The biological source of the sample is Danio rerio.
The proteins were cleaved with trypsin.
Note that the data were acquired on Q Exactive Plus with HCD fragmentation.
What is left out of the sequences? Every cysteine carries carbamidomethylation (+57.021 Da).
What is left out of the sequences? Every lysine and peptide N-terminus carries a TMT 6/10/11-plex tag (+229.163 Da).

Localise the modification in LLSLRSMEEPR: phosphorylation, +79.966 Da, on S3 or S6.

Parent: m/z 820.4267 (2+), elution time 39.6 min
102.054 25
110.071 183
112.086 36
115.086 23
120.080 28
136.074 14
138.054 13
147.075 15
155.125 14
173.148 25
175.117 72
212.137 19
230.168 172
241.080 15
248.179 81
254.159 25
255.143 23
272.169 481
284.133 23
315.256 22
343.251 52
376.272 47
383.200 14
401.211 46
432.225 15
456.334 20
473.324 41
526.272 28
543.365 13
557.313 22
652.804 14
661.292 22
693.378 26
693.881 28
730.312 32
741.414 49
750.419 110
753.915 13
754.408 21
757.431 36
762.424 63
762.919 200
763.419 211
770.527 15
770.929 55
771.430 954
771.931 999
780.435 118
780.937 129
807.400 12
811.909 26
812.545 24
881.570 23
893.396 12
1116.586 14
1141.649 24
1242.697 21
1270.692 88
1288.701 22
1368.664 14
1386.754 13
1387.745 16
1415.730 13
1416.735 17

The modification is placed on S6, which gives LLSLRS[+79.9663]MEEPR. The observation of b3 at 543.365 and b5 at 812.545 is consistent with S6 and inconsistent with S3.

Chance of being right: 99%
Assigned peaks: immonium E (102.05), immonium R-NH3 (112.09), y1 (175.12), tag ion (230.17), y2-H2O (254.16), y2-NH3 (255.14), y2 (272.17), a1 (315.26), b1 (343.25), y3-H2O (383.20), y3 (401.21), b2 (456.33), b3 (543.37), y5 (661.29), y6-H3PO4 (730.31), p-H3PO4²⁺ (771.43), p-H3PO4²⁺ 13C (771.93), p-NH3²⁺ (811.91), b5 (812.55), b6-H3PO4 (881.57), b8-H3PO4 (1141.65), b9-H3PO4 (1270.69), b9 (1368.66)